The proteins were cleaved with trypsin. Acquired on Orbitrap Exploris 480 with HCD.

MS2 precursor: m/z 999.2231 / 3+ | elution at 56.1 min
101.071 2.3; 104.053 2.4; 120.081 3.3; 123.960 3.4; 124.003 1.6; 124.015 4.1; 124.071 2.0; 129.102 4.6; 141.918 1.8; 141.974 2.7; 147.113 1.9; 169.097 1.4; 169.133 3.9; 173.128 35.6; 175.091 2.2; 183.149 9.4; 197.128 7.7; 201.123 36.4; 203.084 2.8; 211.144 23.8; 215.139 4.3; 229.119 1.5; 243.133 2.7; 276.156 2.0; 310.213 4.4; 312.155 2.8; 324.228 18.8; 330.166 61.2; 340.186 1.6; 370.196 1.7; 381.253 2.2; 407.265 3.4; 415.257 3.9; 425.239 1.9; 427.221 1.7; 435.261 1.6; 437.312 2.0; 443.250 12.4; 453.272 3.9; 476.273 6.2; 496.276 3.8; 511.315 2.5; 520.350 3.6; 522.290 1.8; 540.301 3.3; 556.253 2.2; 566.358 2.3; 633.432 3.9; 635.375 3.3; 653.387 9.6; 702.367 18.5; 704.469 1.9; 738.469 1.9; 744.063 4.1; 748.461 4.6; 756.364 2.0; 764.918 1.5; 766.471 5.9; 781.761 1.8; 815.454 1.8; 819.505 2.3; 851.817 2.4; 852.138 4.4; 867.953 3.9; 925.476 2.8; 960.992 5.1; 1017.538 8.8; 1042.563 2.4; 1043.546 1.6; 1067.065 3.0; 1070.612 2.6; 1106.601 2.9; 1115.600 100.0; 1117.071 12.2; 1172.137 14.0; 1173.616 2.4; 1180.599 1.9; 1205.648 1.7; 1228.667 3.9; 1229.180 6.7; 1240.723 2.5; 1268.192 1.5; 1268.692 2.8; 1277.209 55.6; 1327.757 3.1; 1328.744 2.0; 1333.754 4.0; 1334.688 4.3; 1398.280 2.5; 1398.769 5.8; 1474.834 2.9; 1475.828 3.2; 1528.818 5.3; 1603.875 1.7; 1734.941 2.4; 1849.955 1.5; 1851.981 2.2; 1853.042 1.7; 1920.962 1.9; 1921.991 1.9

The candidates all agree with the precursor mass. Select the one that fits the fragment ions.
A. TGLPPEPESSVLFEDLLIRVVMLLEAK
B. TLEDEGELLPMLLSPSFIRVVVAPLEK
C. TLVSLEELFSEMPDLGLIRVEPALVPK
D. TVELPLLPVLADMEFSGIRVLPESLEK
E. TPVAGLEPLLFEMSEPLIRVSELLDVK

D: TVELPLLPVLADMEFSGIRVLPESLEK.

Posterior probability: 99%
Explained peaks: 147.113 y1, 276.156 y2, 476.273 y4, 702.367 y6, 815.454 y7, 1070.612 y9, 1240.723 y11, 1327.757 y12, 1474.834 y13, 1603.875 y14, 1734.941 y15, 867.953 y15^2+, 1849.955 y16, 925.476 y16^2+, 1920.962 y17, 960.992 y17^2+, 1017.538 y18^2+, 1067.065 y19^2+, 1115.600 y20^2+, 1172.137 y21^2+, 1228.667 y22^2+, 1277.209 y23^2+, 1333.754 y24^2+, 1398.280 y25^2+, 201.123 b2, 330.166 b3, 443.250 b4, 540.301 b5, 653.387 b6, 766.471 b7, 129.102 y1-H2O, 1106.601 y20-H2O^2+, 1268.192 y23-H2O^2+, 1268.692 y23-NH3^2+, 312.155 b3-H2O, 425.239 b4-H2O, 522.290 b5-H2O, 635.375 b6-H2O, 748.461 b7-H2O, 173.128 a2, 415.257 a4, 169.133 int PV-CO, 183.149 int LP-CO, 197.128 int PV, 211.144 int LP, 215.139 int EL-CO, 229.119 int VE, 243.133 int EL, 310.213 int LPV, 324.228 int LPL, 340.186 int ELP, 381.253 int PVLA, 427.221 int LPES, 437.312 int LPLL, 453.272 int ELPL, 496.276 int PVLAD, 520.350 int PLLPV, 633.432 int PLLPVL, 104.053 imm(M), 120.081 imm(F), 1229.180 y22^2+ isotope, 1475.828 y13 isotope